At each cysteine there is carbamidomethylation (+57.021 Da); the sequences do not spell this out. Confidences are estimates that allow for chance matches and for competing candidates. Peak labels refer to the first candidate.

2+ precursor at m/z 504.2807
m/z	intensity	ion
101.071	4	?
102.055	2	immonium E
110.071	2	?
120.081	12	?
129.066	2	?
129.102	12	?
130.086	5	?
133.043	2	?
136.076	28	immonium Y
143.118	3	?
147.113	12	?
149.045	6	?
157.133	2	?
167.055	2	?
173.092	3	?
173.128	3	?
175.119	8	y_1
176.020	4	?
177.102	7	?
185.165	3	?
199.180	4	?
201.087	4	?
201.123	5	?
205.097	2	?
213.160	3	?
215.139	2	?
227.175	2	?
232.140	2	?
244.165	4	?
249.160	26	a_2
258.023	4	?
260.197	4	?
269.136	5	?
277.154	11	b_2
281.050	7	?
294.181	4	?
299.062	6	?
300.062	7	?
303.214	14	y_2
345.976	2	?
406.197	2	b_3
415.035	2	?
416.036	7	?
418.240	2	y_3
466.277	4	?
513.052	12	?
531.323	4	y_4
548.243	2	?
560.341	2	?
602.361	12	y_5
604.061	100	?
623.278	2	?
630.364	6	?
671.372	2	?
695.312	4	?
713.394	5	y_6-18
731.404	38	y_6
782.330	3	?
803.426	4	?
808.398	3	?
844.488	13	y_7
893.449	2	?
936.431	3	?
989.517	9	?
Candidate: YLEALDKR
Chance of being right: 0.99
Alternatives: none
Chemical formula: C45H74N12O14; Precursor error: +2.1 ppm; Share of listed intensity explained: 34%; Bonds covered: 7 of 7

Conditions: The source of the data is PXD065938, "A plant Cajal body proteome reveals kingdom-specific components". Species sampled: Nicotiana benthamiana. Sample details: material: leaf nuclear fractions and isolated Cajal bodies; extract: fluorescence-activated sorted nuclei and particles, crosslink reversed; method: label-free, Orbitrap Exploris 480, top20 HCD; pooled peak list. Enzyme: trypsin. Multiply charged fragments may be listed at their singly charged m/z, since the data were charge-deconvoluted.